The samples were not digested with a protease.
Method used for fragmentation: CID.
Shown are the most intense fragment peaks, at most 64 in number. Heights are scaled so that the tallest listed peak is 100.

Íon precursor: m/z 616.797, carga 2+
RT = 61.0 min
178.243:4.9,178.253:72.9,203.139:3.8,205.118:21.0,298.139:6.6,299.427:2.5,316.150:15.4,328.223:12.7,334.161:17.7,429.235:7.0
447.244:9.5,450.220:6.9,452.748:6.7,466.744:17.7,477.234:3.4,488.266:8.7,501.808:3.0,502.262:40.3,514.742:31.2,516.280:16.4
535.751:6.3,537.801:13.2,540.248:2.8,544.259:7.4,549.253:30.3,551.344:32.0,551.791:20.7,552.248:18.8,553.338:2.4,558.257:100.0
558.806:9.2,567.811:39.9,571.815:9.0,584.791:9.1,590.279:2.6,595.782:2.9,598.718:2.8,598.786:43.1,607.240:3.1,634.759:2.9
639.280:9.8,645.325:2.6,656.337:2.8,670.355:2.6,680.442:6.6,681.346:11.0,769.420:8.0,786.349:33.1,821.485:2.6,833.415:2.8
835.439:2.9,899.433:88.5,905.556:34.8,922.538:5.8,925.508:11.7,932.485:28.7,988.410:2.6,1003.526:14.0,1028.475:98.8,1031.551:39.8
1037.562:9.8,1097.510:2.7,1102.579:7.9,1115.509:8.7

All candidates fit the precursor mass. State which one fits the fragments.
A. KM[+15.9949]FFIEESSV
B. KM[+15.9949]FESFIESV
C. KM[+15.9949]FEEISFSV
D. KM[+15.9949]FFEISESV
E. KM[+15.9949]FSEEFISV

Pick B, KM[+15.9949]FESFIESV. Number of matched b and y ions: 5 for A, 13 for B, 7 for C, 8 for D and 6 for E.

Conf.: near certain
Labelled peaks: 205.12 y2 +SV; 334.16 y3 +E; 447.24 y4 +I; 681.35 y6 +SF; 552.25 b4; 639.28 b5 +S; 786.35 b6 +F; 899.43 b7 +I; 450.22 b7^2; 1028.48 b8 +E; 514.74 b8^2; 1115.51 b9 +S; 558.26 b9^2; 316.15 y3-18; 429.24 y4-18; 835.44 b7-64; 549.25 b9-18^2; 477.23 internal ESFI
Probable second peptide in the scan: VPDTSRIYVAL, 2+, precursor 617.35. Ions: 203.14 y2; 656.34 b6; 769.42 b7; 821.49 y7; 922.54 y8; 932.49 b8; 1031.55 b9; 1037.56 y9